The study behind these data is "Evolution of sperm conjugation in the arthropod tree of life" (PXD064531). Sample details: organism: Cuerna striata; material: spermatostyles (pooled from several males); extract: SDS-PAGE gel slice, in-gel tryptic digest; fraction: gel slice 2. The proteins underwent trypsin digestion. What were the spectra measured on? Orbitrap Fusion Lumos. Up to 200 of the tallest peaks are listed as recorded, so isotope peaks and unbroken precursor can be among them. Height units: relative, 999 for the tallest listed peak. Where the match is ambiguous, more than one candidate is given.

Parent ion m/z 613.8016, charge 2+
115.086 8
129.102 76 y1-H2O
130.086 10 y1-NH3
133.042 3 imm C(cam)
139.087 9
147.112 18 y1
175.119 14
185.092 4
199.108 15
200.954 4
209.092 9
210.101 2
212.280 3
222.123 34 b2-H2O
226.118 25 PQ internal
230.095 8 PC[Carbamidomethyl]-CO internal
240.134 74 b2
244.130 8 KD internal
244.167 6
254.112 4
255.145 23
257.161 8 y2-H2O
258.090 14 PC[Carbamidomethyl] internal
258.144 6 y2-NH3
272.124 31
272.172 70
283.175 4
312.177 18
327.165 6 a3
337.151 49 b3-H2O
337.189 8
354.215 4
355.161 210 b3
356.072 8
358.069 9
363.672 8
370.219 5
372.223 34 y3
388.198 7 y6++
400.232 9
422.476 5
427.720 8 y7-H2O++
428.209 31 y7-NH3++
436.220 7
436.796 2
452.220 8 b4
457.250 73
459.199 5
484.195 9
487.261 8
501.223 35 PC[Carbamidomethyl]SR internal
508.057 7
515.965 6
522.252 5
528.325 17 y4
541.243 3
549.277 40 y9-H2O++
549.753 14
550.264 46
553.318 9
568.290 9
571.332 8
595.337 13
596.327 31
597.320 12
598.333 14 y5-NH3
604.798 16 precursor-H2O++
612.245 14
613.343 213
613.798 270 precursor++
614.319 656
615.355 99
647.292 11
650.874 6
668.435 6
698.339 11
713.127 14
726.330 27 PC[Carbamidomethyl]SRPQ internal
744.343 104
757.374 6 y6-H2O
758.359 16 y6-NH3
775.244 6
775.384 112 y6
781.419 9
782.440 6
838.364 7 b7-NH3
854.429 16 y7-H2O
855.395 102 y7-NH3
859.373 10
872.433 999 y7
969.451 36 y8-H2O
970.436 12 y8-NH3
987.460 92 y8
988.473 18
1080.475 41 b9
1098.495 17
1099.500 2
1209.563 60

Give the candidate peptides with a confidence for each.
- [Gln->pyro-Glu]-QKDPC[Carbamidomethyl]SRPQK [0.99]

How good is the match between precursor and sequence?
The error is +1.1 ppm, given a calculated m/z of 613.8010.

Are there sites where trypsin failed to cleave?
The count is 1, after K2.